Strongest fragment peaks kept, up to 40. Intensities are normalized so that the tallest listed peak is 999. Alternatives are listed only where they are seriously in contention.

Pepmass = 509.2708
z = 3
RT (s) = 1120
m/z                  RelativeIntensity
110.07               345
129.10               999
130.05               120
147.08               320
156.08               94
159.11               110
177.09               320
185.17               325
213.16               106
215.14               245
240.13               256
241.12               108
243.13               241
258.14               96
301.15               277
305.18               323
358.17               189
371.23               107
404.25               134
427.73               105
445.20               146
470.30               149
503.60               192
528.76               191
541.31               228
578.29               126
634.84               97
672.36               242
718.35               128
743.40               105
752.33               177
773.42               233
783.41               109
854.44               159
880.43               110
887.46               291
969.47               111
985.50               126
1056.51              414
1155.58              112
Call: KELVSDANQHVKSA, 0.99
Theoretical neutral mass: 1524.7896 Da
Error: +0.6 ppm
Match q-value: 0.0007
Protein match: Serine/threonine-protein phosphatase 2A 65 kDa regulatory subunit A alpha isoform (PPP2R1A, P30153)
Taxon: Homo sapiens
Neutral mass: 1524.791 Da
Peak annotations: 110.07 is immonium H, 177.09 is y2, 185.17 is LV-CO internal, 213.16 is LV internal, 215.14 is EL-CO internal, 240.13 is b2-H2O, 241.12 is b2-NH3, 243.13 is EL internal, 258.14 is b2, 305.18 is y3, 371.23 is b3, 404.25 is y4, 427.73 is y8++, 470.30 is b4, 503.60 is prec-NH3+++, 528.76 is y10++, 541.31 is y5, 578.29 is y11++, 634.84 is y12++, 672.36 is b6, 743.40 is b7, 783.41 is y7, 854.44 is y8, 969.47 is y9, 985.50 is b9, 1056.51 is y10, 1155.58 is y11
Apparently also in the isolation window: MNKSLSGPGQ, charge 2, m/z 509.75; its peaks: 147.08 is y1, 301.15 is y3, 358.17 is y4, 445.20 is y5, 718.35 is b7, 773.42 is y8, 887.46 is y9

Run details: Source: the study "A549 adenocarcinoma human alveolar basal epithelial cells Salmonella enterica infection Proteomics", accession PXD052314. Species listed for the study: Escherichia coli and Homo sapiens. Experimental condition: strain: A549; material: cells. Digestion protocol: none (no protease). Peptides were fragmented with HCD and the spectra were recorded on Orbitrap Exploris 480.